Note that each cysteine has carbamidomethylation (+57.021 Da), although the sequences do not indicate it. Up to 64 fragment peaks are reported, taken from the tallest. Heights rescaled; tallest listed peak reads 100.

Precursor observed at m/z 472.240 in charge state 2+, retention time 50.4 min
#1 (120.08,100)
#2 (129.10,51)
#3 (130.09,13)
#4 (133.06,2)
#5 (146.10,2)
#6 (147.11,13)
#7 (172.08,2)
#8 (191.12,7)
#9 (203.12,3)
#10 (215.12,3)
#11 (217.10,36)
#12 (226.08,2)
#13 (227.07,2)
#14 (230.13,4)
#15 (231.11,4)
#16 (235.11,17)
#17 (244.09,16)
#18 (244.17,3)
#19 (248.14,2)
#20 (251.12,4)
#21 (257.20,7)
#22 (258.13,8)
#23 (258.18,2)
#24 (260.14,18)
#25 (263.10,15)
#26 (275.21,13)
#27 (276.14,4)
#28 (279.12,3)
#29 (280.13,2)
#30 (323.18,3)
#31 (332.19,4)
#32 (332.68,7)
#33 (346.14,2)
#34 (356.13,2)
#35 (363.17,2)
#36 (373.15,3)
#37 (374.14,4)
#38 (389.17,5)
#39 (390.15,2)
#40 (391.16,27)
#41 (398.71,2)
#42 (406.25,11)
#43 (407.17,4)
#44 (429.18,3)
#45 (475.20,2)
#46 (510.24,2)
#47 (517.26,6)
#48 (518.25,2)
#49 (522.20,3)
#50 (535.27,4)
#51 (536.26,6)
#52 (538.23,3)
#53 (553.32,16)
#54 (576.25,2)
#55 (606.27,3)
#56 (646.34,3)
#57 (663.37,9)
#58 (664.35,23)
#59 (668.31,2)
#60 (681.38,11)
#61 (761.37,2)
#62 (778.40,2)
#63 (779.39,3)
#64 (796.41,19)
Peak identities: y1 +K = 147.11 | y2 +K = 275.21 | y3 +M = 406.25 | y4 +F = 553.32 | y5 +Q = 681.38 | y6 +D = 796.41 | y6^2 = 398.71 | b2 +FD = 263.10 | b3 +Q = 391.16 | b4 +F = 538.23 | y1-H2O = 129.10 | y1-NH3 = 130.09 | y2-H2O = 257.20 | y2-NH3 = 258.18 | y5-NH3 = 664.35 | y5-NH3^2 = 332.68 | y6-H2O = 778.40 | y6-NH3 = 779.39 | b3-H2O = 373.15 | b3-NH3 = 374.14 | a2 = 235.11 | a3 = 363.17 | a4 = 510.24 | int(DQ) = 244.09 | int(QF-CO) = 248.14 | int(FM-CO) = 251.12 | int(MK) = 260.14 | int(QF) = 276.14 | int(FM) = 279.12 | int(DQFM) = 522.20 | int(QFMK) = 535.27 | imm(F) = 120.08
Peptide: FDQFMKK (prob. 99%)
Calculated mass: 942.4633 Da; Intensity explained: 75%; Backbone bonds with an ion: 6 of 6; Source protein: Acyl-coenzyme A thioesterase THEM4 (THEM4, Q5T1C6); Protein positions: 61-67; Organism: Homo sapiens; Measured neutral mass: 942.465 Da; Order not shown by the fragments: none

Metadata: Sample organism: Homo sapiens. The experiment used HCD for fragmentation.